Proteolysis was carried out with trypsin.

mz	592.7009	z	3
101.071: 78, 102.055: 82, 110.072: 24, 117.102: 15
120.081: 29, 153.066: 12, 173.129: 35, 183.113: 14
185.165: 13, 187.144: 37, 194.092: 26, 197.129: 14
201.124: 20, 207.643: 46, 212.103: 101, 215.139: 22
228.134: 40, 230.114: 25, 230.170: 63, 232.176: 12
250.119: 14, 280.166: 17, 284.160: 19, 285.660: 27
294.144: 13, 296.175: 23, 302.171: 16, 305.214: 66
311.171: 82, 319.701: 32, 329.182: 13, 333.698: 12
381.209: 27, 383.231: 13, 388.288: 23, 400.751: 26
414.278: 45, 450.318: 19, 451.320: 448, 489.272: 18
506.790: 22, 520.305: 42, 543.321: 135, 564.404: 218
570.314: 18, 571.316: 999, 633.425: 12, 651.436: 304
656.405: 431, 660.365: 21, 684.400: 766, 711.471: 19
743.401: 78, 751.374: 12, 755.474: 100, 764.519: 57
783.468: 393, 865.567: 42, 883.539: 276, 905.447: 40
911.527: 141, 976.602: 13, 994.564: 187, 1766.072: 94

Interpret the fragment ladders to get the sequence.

The precursor appears at m/z 592.7009 with charge 3+; its neutral mass is 1775.081 Da.

Reading from the C-terminal end, the y series starts at water plus a proton (19.018):
y1 451.320: +432.302 = K(+304.21)
y2 564.404: +113.084 = L/I
y3 651.436: +87.032 = S
y4 764.519: +113.083 = L/I
y5 865.567: +101.048 = T
Mass difference, last y ion to MH+: 910.52 = an open gap

The b series is read from the N-terminus and starts from a proton (1.007):
b2 571.316: +570.309 = a mass that would fit E + H, after taking off the terminal +304.21
b3 684.400: +113.084 = L/I
b4 783.468: +99.068 = V
b5 911.527: +128.059 = Q

Together the steps give [570.309 Da]LVQTLSLK(tmtpro), with each open stretch written as its mass. L stands for leucine or isoleucine, which have the same mass.

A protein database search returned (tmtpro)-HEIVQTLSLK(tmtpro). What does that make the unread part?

Gap 570.309 -> (tmtpro)-HE (570.309)
Whole peptide: calculated 1775.080 Da, measured 1775.081.

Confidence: 99%
Ions assigned:
101.07 → immonium Q
102.06 → immonium E
110.07 → immonium H
173.13 → internal LS-28
183.11 → internal LS-18
187.14 → internal TL-28
197.13 → internal TL-18
201.12 → internal LS
212.10 → internal QT-18
215.14 → internal TL
228.13 → internal VQ
230.11 → internal QT
284.16 → internal TLS-18
302.17 → internal TLS
305.21 → whole tag
311.17 → internal VQT-18
329.18 → internal VQT
333.70 → b3-18^2
383.23 → b4-18^2
414.28 → a1
451.32 → y1
506.79 → b6^2
543.32 → a2
564.40 → y2
571.32 → b2
633.43 → y3-18
651.44 → y3
656.41 → a3
684.40 → b3
755.47 → a4
764.52 → y4
783.47 → b4
865.57 → y5
911.53 → b5
976.60 → y6-17
994.56 → b6-18